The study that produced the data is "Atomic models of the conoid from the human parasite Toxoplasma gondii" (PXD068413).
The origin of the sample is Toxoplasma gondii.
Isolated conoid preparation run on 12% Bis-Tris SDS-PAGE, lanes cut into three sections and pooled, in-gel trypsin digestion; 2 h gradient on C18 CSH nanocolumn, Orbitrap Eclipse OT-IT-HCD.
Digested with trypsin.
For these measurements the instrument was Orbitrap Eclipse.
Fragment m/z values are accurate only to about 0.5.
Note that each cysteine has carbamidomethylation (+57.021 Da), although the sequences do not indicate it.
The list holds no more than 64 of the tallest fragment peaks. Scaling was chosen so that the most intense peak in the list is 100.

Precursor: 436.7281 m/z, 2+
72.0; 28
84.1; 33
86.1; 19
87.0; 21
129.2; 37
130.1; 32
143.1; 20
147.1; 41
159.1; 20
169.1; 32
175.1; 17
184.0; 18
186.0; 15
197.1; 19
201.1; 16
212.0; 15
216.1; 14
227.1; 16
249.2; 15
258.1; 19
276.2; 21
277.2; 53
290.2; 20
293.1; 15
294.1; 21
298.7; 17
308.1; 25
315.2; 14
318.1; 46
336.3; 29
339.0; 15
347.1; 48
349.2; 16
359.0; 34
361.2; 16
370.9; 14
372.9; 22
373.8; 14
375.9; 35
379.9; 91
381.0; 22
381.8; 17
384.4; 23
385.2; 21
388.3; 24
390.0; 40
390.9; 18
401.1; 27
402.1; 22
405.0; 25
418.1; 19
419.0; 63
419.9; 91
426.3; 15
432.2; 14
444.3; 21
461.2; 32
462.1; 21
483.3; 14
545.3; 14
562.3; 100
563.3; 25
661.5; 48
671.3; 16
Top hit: NPVTNAEK
Estimated probability: 99%
PTMs: none
Molecular formula: C36H61N11O14
Mass error: +1.9 ppm
Bond coverage: 7 of 7
Protein: Eukaryotic peptide chain release factor subunit 1 (TGME49_304710, A0A125YSN1)
Neutral mass: 871.442 Da
Peak assignments: [(562.3, "y(5)"), (379.9, "y(7)^2"), (661.5, "y(6)"), (347.1, "y(3)"), (147.1, "y(1)"), (129.2, "y(1)-H2O"), (461.2, "y(4)"), (72.0, "imm. V"), (563.3, "y(5) M+1"), (276.2, "y(2)"), (294.1, "b(3)-NH3"), (87.0, "a(1)"), (258.1, "y(2)-H2O"), (184.0, "a(2)"), (293.1, "b(3)-H2O"), (212.0, "b(2)")]